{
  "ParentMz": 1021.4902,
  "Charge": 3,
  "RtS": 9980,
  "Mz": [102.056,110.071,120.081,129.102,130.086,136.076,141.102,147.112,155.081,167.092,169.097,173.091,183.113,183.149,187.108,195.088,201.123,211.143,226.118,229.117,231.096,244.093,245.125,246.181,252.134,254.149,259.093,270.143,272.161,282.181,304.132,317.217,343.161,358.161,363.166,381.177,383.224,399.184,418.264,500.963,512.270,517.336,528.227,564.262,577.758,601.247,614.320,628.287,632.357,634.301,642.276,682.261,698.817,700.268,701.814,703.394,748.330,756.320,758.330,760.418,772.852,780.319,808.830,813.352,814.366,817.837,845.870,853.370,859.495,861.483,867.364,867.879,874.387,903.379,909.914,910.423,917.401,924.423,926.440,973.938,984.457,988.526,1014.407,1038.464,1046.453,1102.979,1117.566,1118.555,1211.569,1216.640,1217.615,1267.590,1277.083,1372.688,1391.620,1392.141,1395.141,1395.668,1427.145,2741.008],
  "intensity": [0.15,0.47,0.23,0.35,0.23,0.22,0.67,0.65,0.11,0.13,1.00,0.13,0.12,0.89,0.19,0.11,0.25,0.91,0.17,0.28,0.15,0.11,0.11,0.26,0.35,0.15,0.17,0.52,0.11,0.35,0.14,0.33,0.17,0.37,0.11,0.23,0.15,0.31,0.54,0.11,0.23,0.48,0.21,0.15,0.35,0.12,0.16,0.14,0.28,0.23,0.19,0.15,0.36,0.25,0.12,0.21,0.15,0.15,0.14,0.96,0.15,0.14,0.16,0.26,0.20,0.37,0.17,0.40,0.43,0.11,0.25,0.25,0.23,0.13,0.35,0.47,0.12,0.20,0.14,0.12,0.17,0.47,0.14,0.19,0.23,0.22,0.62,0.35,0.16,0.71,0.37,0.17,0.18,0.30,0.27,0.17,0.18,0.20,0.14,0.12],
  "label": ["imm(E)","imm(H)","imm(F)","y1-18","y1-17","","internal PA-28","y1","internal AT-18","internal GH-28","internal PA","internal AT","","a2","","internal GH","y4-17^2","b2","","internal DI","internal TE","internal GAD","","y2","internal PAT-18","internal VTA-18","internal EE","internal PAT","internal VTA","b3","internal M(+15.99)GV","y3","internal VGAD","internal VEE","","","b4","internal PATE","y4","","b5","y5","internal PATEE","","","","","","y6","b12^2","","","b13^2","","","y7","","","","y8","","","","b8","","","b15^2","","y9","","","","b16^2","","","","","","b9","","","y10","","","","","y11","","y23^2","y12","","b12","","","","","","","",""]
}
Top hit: IPATEEGDIFGHEFM(+15.99)GVVEEVGADVTAVK [near certain]
Calculated monoisotopic mass: 3061.4590 Da
Explained intensity: 63%
Backbone bonds with an ion: 23 of 28
Neutral mass: 3061.449 Da

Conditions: Protease: trypsin. Spectra from Q Exactive, fragmentation method HCD.